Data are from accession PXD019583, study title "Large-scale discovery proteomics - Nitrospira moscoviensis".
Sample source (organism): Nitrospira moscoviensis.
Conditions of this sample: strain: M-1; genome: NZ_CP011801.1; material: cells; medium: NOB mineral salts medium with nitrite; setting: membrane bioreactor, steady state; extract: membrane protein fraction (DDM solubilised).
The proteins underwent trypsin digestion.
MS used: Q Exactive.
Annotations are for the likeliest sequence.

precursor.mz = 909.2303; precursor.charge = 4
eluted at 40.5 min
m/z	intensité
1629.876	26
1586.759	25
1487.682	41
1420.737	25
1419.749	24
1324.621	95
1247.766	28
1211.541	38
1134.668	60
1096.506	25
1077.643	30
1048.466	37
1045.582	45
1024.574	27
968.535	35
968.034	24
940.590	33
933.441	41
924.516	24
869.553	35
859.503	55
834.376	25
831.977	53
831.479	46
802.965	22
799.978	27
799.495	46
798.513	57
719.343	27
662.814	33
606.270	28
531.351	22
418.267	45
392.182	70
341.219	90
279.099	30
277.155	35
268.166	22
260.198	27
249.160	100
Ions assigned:
260.198	y(2) +IK
418.267	y(4) +SA
531.351	y(5) +I
798.513	y(8) +PAV
869.553	y(9) +A
940.590	y(10) +A
1077.643	y(11) +H
1134.668	y(12) +G
802.965	y(16)++
831.479	y(17)++ +G
924.516	y(18)++ +W
968.034	y(19)++ +S
1024.574	y(20)++ +L
277.155	b(2) +LY
392.182	b(3) +D
933.441	b(8)
1096.506	b(9) +Y
1324.621	b(11) +LD
662.814	b(11)++
1487.682	b(12) +Y
1586.759	b(13) +V
249.160	a(2)
268.166	internal-PAV
279.099	internal-YD
831.977	y(17)++ isotope
968.535	y(19)++ isotope
Hits:
1. LYDVDGNRYLDYVLSWGPM[Oxidation]ILGHAAPAVISAIK (99%)
Formula: C168H257N41O47S
Precursor mass error: +6.0 ppm
Share of listed intensity explained: 67%
Bond coverage: 19 of 32
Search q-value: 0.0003
From protein: Glutamate-1-semialdehyde 2,1-aminomutase (hemL, A0A0K2GJ57)
Protein positions: 46-78
Measured neutral mass: 3632.892 Da